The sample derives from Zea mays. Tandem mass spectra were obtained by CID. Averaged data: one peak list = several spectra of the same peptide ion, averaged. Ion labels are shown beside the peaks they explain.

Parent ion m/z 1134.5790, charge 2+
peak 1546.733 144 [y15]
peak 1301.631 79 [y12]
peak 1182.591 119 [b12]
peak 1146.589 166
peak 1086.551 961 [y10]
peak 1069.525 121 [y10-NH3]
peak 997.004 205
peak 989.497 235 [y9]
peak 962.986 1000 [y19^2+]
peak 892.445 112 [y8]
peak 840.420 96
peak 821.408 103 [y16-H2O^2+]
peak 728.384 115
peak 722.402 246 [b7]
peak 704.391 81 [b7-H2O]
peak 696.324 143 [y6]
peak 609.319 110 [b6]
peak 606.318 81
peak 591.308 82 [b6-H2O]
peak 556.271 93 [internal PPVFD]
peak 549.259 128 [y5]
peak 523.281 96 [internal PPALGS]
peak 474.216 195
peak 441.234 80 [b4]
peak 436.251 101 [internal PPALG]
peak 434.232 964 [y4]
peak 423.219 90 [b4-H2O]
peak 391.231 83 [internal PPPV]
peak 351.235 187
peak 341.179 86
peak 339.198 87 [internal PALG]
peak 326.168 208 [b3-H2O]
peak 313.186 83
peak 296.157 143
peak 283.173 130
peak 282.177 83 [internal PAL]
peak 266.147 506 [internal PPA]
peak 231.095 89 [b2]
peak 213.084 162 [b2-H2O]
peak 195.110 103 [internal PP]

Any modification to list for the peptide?
No modifications to list.

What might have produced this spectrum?
ETLPPALGSTSQPPPVFDGTTR, high, 99%

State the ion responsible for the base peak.
m/z 962.986, ion y19^2+, the last 19 residues (PPALGSTSQPPPVFDGTTR), charge 2+.

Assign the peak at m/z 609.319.
It is b6 at m/z 609.319: the first 6 residues (ETLPPA), charge 1+.

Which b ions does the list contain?
b2, b4, b6, b7 and b12.

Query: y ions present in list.
y4, y5, y6, y8, y9, y10, y12, y15 and y19.